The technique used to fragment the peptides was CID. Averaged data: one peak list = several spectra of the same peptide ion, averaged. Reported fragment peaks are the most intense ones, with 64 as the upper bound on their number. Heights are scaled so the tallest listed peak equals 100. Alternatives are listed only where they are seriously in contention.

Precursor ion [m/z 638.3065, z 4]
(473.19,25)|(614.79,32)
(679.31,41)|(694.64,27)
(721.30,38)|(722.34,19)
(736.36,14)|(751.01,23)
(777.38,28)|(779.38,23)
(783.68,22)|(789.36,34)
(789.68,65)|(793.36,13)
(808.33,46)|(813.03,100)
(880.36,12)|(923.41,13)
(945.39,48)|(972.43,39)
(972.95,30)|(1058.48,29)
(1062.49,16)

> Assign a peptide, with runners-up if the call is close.
  LADLGHGEEASLEAVLHSGHC(cam)YGK [firm]

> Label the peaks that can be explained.
813.03: y23(3+) | 789.68: y22(3+) iso1 | 945.39: y8 | 808.33: y7 | 679.31: y12(2+) | 972.43: y18(2+) | 721.30: y6 | 789.36: y22(3+) | 614.79: y11(2+) | 972.95: y18(2+) iso1 | 1058.48: y9 | 473.19: y8(2+) | 779.38: y14(2+) | 751.01: y21(3+) | 1062.49: b11-18 | 793.36: b8

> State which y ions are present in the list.
y6, y7, y8, y9, y11, y12, y14, y18, y21, y22 and y23.

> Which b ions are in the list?
b8.